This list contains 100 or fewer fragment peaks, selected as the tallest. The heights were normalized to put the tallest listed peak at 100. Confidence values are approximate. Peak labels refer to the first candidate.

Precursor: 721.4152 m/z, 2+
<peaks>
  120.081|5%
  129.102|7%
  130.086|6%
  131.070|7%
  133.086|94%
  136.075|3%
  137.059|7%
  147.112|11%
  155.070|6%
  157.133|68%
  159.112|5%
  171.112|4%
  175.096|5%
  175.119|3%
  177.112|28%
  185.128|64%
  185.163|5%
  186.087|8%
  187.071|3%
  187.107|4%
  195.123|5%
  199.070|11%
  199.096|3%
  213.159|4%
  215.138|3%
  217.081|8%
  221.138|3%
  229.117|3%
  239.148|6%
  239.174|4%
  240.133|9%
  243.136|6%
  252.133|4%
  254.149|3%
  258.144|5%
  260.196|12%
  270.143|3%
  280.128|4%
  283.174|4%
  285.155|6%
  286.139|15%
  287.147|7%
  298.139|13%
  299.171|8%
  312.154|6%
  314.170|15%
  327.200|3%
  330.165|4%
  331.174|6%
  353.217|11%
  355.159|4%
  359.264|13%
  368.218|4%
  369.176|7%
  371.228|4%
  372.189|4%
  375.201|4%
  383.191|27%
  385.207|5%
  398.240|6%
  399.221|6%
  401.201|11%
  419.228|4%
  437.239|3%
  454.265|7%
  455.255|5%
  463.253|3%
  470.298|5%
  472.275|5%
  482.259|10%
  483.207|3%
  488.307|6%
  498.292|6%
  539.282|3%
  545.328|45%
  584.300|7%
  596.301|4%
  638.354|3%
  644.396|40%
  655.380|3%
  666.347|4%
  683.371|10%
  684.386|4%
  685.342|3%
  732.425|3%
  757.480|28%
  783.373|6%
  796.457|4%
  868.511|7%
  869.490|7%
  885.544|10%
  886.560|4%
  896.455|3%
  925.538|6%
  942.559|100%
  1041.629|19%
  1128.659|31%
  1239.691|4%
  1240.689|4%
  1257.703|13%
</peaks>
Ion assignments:
ion	m/z
y1	147.112
y2	260.196
y3	359.264
y4	488.307
y5	545.328
y6	644.396
y7	757.480
y8	885.544
y9	942.559
y10	1041.629
y11	1128.659
y12	1257.703
b2	185.128
b3	314.170
b4	401.201
y1-H2O	129.102
y1-NH3	130.086
y4-H2O	470.298
y8-NH3	868.511
y9-NH3	925.538
y12-H2O	1239.691
b4-H2O	383.191
b5-H2O	482.259
b6-H2O	539.282
a2	157.133
internal SV-CO	159.112
internal IV-CO	185.163
internal GQ	186.087
internal GE	187.071
internal SV	187.107
internal Q[Deamidated]S-H2O	199.070
internal IV	213.159
internal Q[Deamidated]S	217.081
internal EV	229.117
internal VGQ	285.155
internal VGE	286.139
internal GQI	299.171
internal LQ[Deamidated]S-H2O	312.154
internal LQ[Deamidated]S	330.165
internal SVGQ	372.189
internal VGEV	385.207
internal VGQI	398.240
internal IVGE	399.221
y12-H2O isotope	1240.689
What it could be:
1) ALQ[Deamidated]SVGQIVGEVLK (almost certain)
PTMs: deamidation on Q3
Molecular formula: C64H112N16O21
Calculated monoisotopic mass: 1440.8188 Da
Explained intensity: 63%
Taxon: Homo sapiens
Precursor neutral mass: 1440.816 Da

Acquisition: The sample comes from Homo sapiens. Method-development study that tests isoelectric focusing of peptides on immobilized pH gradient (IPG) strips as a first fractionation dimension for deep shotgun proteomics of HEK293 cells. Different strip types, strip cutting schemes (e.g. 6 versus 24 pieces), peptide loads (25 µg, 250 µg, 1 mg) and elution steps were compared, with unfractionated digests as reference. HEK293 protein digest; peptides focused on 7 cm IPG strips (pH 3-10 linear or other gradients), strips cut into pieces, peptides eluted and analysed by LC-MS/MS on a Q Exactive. Conditions of this sample: run type: fraction series; strain: HEK293; material: cells; dose: 250 µg peptide; fraction: 05. Protein digestion was performed with trypsin. Fragmentation | HCD.